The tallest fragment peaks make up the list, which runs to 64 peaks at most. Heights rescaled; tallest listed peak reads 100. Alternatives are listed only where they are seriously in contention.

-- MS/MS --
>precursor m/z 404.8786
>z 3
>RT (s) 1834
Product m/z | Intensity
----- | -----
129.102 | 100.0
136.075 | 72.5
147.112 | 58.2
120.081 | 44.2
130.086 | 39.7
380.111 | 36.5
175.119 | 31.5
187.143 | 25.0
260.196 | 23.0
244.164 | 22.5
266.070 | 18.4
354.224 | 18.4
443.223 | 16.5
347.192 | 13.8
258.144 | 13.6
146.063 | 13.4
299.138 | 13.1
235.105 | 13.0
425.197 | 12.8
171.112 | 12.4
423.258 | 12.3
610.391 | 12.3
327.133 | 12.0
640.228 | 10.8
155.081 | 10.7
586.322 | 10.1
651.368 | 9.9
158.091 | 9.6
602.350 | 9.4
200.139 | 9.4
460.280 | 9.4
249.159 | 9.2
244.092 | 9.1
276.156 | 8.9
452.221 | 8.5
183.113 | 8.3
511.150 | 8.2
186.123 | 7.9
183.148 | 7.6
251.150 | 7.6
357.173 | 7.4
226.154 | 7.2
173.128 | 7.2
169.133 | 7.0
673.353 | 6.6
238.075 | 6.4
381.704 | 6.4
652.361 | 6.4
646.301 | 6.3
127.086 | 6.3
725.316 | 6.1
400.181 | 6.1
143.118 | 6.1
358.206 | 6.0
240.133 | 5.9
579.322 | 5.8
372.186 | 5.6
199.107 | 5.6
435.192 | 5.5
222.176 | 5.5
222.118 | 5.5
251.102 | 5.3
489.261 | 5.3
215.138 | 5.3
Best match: AKQDPSYYLK - firm
PTMs: none; Chemical formula: C56H85N13O17; Monoisotopic mass: 1211.6186 Da; Precursor error: -3.8 ppm; Intensity explained: 39%; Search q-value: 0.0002; From protein: RING-type E3 ubiquitin-protein ligase PPIL2 (Ppil2, Q9D787); Species: Mus musculus; Neutral mass: 1211.614 Da; Residues the ladder does not order: A1-K2, Q3-D4
Explained peaks:
  129.102 y1-18
  130.086 y1-17
  136.075 imm(Y)
  147.112 y1
  183.113 b2-17
  200.139 b2
  222.118 b4(2+)
  260.196 y2
  372.186 int KQD
  423.258 y3
  443.223 b4
  586.322 y4
  673.353 y5

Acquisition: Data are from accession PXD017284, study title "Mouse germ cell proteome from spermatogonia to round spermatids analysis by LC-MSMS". Organism of origin: Mus musculus. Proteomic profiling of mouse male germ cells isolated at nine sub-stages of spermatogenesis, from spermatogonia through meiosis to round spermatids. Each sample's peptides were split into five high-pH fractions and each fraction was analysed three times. The digestion used trypsin. Instrument and fragmentation method: Q Exactive HF, HCD.